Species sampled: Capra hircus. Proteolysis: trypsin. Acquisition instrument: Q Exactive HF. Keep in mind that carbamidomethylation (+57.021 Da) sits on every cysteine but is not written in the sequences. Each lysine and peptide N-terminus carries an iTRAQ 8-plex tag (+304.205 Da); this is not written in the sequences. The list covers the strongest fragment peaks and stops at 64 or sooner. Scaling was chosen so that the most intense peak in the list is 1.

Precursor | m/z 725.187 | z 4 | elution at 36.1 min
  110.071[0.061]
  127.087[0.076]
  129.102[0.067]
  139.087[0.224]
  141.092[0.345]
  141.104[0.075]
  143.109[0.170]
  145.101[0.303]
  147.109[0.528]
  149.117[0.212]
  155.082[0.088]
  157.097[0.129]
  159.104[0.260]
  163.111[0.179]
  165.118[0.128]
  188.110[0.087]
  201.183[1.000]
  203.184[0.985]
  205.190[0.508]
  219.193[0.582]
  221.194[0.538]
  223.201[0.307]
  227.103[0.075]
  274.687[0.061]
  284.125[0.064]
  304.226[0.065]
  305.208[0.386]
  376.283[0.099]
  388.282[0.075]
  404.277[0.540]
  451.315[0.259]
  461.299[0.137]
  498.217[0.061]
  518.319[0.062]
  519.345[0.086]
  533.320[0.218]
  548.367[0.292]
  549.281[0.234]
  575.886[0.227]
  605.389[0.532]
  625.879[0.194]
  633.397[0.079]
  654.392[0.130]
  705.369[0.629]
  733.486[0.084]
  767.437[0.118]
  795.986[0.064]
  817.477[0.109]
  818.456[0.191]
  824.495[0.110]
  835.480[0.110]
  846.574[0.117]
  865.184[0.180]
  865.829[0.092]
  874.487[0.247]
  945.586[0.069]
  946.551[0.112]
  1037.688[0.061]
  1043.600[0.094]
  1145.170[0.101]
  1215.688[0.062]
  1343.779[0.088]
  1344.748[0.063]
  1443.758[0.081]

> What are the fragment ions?
  451.315 y1
  548.367 y2
  274.687 y2++
  605.389 y3
  1037.688 y4
  519.345 y4++
  575.886 y5++
  633.397 y6++
  795.986 y9++
  824.495 y10++
  404.277 b1
  533.320 b2
  705.369 b4
  818.456 b5
  625.879 b6++
  654.392 b7++
  767.437 b9++
  874.487 b11++
  1215.688 b15-NH3++
  376.283 a1
  284.125 internal GPE
  305.208 intact tag

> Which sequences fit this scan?
VEGDLKGPEVDIKGPK
Confidence: very strong